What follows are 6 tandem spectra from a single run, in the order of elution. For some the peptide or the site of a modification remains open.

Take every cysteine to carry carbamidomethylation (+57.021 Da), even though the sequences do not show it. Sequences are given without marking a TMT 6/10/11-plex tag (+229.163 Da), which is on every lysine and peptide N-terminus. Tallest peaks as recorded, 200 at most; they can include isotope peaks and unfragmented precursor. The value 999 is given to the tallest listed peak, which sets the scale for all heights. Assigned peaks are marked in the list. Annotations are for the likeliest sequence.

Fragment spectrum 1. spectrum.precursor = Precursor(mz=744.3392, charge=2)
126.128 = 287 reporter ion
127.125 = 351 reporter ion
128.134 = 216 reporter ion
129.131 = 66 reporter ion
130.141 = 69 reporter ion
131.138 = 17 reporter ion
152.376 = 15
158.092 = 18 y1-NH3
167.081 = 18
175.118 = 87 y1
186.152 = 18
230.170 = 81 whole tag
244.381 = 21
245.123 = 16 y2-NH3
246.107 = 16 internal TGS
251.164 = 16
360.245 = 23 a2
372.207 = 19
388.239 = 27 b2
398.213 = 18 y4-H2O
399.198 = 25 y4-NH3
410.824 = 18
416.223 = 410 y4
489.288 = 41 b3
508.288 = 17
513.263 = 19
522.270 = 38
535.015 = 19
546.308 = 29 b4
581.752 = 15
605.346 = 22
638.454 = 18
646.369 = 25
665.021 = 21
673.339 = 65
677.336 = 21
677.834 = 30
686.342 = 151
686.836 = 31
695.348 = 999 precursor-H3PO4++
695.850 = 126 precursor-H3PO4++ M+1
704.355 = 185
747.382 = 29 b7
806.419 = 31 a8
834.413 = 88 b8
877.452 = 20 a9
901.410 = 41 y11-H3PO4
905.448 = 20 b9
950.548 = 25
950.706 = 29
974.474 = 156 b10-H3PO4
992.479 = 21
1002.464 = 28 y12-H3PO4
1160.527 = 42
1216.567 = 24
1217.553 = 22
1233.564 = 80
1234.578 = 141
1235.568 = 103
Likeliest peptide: GTTGSGGSAS[Phospho]PGSR
Probability: 0.99

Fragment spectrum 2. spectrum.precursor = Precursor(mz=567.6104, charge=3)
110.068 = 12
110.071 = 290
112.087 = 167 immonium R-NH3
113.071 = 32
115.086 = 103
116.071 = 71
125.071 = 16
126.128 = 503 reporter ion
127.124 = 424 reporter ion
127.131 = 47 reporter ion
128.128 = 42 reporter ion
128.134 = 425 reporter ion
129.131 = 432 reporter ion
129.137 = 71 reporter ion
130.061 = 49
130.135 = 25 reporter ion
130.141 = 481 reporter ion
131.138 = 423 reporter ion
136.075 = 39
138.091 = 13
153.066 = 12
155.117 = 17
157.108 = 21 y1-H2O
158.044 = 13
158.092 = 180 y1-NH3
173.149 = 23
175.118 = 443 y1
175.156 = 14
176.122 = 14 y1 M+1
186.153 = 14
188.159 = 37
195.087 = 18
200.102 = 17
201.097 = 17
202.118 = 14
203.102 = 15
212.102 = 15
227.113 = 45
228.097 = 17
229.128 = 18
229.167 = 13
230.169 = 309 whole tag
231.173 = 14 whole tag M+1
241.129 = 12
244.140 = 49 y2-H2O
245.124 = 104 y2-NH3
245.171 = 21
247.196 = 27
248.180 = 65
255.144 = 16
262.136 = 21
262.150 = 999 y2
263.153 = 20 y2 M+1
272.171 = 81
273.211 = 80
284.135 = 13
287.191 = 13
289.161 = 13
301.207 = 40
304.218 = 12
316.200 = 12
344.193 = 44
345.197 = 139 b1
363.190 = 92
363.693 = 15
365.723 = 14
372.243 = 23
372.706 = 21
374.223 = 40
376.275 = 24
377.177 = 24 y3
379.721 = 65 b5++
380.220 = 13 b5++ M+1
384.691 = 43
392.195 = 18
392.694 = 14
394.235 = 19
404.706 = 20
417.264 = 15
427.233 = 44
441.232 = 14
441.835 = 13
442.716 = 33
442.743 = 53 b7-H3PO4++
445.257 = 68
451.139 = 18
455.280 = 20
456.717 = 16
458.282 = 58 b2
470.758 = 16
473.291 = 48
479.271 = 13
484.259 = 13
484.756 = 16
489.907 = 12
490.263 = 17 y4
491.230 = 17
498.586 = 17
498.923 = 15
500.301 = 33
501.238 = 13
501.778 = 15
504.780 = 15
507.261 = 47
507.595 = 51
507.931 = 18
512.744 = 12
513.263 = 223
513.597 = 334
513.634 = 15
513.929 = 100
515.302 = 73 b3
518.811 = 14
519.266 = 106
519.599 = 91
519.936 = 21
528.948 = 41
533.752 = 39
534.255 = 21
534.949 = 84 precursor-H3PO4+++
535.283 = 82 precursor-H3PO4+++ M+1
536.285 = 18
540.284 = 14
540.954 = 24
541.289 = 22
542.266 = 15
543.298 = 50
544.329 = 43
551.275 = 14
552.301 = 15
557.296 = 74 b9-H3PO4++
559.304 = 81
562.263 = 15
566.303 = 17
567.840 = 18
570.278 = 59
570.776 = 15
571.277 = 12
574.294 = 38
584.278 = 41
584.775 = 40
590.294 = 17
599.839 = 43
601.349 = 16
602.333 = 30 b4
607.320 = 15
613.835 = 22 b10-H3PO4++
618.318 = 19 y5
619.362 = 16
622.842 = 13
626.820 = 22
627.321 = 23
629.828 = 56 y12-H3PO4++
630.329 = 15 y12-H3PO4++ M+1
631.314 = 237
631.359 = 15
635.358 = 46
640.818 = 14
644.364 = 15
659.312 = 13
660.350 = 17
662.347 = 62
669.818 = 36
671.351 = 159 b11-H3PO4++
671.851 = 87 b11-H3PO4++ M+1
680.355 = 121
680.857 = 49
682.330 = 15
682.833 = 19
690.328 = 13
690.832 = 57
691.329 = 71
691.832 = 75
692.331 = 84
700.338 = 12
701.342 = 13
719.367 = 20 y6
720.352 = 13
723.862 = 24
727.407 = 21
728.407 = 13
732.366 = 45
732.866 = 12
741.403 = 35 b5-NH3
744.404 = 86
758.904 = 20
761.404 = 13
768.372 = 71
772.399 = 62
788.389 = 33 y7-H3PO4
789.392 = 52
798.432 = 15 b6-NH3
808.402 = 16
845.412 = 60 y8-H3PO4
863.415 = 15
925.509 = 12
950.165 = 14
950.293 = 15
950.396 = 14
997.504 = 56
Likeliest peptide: DLGSRGS[Phospho]TQLDSR
Probability: 0.98

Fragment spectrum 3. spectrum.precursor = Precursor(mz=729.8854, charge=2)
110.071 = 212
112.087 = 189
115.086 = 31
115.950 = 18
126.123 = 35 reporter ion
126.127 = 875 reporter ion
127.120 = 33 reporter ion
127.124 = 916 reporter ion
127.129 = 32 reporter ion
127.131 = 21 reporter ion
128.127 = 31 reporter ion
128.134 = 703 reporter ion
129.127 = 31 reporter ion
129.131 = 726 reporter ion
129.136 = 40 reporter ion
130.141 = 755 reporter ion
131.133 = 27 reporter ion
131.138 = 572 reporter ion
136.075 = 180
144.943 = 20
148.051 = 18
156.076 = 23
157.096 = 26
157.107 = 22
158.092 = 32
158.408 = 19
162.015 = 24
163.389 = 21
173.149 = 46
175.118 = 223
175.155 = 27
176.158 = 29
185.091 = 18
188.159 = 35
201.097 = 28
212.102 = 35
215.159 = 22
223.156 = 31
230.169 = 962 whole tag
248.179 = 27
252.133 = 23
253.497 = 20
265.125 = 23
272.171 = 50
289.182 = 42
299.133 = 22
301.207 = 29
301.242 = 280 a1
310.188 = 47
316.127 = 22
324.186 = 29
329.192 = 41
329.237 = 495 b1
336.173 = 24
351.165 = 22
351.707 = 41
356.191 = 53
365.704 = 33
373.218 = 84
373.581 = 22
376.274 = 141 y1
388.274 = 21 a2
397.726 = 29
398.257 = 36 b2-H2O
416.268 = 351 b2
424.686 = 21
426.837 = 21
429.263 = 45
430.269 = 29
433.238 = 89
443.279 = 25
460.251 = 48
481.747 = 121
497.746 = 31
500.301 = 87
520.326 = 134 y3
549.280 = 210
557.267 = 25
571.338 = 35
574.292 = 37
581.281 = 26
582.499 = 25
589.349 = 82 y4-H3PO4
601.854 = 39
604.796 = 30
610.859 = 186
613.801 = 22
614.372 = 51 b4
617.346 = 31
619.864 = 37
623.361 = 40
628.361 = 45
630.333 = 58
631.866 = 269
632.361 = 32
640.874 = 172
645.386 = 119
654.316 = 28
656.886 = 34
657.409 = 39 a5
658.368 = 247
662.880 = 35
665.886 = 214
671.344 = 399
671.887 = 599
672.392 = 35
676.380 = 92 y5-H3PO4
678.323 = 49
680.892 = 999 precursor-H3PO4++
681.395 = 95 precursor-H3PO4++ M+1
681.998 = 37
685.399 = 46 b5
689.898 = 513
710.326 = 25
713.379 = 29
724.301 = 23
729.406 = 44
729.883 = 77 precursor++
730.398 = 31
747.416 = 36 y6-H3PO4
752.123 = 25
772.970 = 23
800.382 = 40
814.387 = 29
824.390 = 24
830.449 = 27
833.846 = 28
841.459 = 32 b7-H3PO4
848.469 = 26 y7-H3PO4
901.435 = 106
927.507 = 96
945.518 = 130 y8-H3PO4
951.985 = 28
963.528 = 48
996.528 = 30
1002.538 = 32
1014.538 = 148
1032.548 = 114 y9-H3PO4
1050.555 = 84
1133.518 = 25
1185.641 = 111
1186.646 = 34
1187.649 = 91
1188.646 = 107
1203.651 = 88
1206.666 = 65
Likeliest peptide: VSPTASS[Phospho]GSK
Probability: 0.85
Other possibilities: VSPTAS[Phospho]SGSK (0.15)
Positional isomers that this scan does not fully resolve.

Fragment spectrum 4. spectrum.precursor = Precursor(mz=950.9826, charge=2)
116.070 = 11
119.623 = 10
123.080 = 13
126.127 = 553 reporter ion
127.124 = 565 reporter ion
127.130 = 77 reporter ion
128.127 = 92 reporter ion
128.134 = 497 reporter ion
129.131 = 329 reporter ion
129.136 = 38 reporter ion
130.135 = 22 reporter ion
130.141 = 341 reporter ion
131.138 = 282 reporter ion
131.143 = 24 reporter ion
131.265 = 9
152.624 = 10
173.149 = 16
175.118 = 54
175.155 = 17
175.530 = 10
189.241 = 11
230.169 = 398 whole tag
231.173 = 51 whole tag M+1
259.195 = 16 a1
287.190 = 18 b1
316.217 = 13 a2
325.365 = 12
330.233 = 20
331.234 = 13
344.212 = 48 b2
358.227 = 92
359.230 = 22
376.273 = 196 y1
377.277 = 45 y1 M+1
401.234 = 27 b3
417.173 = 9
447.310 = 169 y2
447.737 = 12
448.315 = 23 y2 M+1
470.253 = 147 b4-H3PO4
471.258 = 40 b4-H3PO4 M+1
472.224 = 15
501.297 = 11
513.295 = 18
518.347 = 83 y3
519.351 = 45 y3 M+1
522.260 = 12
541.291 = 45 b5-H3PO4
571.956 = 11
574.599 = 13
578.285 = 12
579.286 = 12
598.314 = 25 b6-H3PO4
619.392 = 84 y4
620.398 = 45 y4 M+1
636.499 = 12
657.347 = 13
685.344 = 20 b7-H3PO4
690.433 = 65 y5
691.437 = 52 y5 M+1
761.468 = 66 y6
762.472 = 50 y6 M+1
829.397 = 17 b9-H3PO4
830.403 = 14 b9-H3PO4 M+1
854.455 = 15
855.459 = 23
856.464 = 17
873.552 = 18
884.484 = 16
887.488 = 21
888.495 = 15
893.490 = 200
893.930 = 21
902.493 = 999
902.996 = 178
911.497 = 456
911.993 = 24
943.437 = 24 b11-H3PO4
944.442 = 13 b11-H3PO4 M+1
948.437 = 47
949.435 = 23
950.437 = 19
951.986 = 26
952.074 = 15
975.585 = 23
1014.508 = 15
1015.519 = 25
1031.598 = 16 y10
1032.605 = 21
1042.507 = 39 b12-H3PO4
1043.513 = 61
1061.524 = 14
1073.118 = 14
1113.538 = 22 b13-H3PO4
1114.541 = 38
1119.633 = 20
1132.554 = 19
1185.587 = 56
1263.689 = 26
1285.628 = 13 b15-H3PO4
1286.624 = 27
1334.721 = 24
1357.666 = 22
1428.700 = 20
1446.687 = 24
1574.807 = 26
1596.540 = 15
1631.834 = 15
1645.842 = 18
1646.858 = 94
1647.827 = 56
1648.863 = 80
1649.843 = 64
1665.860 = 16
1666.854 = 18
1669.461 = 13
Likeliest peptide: GGGS[Phospho]AGSSGGGVAATAAK
Probability: 0.95

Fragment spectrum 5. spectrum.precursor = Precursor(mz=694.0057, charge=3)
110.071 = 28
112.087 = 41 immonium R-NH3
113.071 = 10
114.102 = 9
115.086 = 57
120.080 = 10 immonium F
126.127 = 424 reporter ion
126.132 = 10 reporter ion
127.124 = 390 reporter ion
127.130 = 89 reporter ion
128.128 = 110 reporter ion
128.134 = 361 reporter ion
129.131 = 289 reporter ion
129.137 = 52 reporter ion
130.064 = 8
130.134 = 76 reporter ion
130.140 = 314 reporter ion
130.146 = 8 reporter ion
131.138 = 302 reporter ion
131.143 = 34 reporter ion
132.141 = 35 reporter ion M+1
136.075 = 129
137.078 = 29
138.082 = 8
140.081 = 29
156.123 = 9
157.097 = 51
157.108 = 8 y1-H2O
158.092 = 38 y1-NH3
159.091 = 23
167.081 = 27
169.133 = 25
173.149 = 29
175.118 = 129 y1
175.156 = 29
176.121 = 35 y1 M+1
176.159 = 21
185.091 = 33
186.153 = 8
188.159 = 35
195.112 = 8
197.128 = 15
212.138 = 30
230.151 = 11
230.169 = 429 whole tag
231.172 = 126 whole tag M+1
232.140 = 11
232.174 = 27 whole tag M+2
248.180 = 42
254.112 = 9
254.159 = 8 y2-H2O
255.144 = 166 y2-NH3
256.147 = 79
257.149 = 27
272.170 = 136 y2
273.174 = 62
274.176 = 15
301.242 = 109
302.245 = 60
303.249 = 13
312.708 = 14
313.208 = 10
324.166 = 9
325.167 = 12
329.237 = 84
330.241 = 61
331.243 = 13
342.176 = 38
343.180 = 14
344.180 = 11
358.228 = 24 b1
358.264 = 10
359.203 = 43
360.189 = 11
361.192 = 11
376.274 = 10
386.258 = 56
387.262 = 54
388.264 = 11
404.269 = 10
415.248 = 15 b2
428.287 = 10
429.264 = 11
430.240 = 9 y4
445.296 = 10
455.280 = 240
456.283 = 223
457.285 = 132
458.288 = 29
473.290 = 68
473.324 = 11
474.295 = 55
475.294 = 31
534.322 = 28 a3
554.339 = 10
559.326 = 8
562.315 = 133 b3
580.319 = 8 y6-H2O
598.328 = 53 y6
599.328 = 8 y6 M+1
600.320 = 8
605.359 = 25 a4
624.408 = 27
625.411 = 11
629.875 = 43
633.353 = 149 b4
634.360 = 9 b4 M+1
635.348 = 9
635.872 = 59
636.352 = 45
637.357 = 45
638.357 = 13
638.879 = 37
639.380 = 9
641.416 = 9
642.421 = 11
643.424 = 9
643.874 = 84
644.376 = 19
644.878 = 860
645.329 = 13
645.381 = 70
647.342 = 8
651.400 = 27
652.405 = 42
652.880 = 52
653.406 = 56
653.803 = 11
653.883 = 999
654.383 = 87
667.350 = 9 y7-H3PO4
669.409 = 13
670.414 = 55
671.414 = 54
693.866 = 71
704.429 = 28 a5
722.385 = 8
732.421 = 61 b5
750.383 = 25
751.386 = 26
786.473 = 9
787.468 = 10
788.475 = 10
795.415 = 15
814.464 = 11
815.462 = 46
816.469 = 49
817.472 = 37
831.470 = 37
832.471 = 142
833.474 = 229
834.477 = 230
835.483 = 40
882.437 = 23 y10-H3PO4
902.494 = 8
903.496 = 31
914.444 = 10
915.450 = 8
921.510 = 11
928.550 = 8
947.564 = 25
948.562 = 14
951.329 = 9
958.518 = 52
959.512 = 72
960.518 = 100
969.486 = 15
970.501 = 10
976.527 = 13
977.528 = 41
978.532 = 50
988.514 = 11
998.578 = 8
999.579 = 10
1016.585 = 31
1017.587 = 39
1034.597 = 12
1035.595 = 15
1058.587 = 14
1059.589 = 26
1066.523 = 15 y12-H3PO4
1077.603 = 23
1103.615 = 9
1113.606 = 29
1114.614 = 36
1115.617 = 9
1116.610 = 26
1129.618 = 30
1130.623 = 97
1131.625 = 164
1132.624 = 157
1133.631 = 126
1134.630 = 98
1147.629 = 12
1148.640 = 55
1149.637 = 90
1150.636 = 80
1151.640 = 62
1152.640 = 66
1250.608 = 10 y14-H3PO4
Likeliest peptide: QGFAVPSPSSGAS[Phospho]PAGTPR
Probability: 0.80
Other possibilities: QGFAVPSPSS[Phospho]GASPAGTPR (0.05); something unlisted (0.15)
Positional isomers that this scan does not fully resolve.

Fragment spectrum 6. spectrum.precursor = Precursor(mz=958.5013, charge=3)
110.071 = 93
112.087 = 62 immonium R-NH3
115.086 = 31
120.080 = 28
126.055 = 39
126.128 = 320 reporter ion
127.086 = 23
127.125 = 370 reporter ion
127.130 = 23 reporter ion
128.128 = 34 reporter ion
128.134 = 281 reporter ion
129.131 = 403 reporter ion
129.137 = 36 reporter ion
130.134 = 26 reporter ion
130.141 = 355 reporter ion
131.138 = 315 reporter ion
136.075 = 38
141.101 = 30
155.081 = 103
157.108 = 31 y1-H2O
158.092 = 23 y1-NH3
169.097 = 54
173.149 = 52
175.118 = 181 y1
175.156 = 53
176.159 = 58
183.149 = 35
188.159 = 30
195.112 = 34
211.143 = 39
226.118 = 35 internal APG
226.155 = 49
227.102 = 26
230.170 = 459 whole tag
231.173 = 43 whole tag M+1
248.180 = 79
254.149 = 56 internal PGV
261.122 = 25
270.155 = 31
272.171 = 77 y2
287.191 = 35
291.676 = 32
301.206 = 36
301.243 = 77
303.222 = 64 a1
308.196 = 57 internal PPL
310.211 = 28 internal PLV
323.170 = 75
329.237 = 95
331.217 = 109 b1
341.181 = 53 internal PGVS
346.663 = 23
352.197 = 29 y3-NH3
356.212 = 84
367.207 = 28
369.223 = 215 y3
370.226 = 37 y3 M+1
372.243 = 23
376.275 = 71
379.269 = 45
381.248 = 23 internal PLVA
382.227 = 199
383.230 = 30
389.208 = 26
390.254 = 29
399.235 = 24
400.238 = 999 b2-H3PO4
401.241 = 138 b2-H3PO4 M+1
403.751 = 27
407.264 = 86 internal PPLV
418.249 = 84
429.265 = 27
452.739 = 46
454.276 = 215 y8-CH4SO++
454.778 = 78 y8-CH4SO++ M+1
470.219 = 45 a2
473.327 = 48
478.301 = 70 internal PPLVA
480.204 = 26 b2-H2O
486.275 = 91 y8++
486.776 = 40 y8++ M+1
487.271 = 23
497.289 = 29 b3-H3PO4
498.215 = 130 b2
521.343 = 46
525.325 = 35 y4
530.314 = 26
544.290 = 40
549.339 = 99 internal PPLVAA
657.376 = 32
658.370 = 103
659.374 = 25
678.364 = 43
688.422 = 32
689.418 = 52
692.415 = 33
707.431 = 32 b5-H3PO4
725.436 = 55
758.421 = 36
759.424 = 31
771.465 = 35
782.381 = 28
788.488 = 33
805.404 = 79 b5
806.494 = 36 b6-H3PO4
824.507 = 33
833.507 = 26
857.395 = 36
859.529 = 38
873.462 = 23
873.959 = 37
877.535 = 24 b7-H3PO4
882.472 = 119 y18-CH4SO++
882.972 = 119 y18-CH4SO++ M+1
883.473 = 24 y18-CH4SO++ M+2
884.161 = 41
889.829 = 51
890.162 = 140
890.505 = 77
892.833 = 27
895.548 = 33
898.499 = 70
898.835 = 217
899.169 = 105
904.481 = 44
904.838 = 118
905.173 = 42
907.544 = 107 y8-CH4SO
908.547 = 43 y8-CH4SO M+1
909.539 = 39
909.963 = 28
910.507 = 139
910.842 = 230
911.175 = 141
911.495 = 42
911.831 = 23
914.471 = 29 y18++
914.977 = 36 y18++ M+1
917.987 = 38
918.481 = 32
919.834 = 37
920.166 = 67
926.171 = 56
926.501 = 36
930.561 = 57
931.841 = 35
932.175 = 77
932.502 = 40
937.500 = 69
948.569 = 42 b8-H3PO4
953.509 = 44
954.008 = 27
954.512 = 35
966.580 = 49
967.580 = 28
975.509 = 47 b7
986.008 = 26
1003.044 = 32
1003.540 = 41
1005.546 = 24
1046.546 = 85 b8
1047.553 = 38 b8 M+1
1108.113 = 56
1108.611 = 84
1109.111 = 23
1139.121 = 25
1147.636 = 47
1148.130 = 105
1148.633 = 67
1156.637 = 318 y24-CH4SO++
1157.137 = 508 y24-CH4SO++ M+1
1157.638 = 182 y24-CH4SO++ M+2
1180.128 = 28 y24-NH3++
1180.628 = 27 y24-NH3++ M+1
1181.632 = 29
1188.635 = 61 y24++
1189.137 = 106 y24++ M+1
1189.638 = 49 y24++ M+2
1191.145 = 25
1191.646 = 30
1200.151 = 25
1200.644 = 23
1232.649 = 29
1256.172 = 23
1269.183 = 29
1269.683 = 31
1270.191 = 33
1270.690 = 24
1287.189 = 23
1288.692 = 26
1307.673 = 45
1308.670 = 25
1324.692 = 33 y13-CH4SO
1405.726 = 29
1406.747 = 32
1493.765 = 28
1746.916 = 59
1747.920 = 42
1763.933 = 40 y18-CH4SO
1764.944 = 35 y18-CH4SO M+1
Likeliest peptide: TS[Phospho]PPLVAAPGVSVGSGTDLVSM[Oxidation]RPPR
Probability: 0.90

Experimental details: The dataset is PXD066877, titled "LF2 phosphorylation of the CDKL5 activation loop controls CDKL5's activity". Biological source: Chlamydomonas reinhardtii. Conditions of this sample: method: TMT 6-plex, Q Exactive Plus. Protein digestion was performed with trypsin. Which fragmentation method? HCD.